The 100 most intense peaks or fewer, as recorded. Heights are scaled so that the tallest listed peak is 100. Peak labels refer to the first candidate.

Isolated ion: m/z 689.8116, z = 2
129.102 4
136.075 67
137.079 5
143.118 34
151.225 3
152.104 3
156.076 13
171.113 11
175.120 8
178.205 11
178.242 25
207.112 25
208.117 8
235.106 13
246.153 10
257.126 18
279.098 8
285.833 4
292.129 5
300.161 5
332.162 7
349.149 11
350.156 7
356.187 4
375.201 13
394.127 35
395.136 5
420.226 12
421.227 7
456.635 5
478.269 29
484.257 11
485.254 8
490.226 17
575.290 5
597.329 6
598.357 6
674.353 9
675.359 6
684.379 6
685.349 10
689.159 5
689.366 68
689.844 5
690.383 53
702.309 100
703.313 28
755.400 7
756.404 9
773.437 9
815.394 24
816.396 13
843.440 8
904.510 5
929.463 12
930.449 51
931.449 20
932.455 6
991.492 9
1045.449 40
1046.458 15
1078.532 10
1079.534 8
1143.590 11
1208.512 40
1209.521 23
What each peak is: 175.120 (y1 +R), 375.201 (y3 +EA), 490.226 (y4 +D), 702.309 (y6 +PN(deam)), 815.394 (y7 +L), 1045.449 (y9 +DD), 1208.512 (y10 +Y), 171.113 (b2 +AV), 143.118 (a2), 279.098 (internal-YD), 394.127 (internal-YDD), 136.075 (imm. Y), 137.079 (imm. Y 13C), 703.313 (y6 13C), 816.396 (y7 13C), 1046.458 (y9 13C), 1209.521 (y10 13C)
Rank 1: AVYDDLPN(deam)DEAR (98%)
Mods: deamidation on N8; Error: +2.8 ppm; Matched intensity: 45%; Bond coverage: 7 of 11; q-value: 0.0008; Protein: Uncharacterized protein (I4F81_011579, A0ACC3CH62); Residues the ladder does not order: A1-V2, P7-N8, E10-A11

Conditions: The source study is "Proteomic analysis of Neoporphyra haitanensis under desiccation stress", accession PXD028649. Derived from Pyropia haitanensis. Sample conditions: material: thalli; treatment: desiccation to 5% relative water content. Digestion protease: trypsin. Recorded with HCD fragmentation (instrument: Orbitrap Fusion Lumos).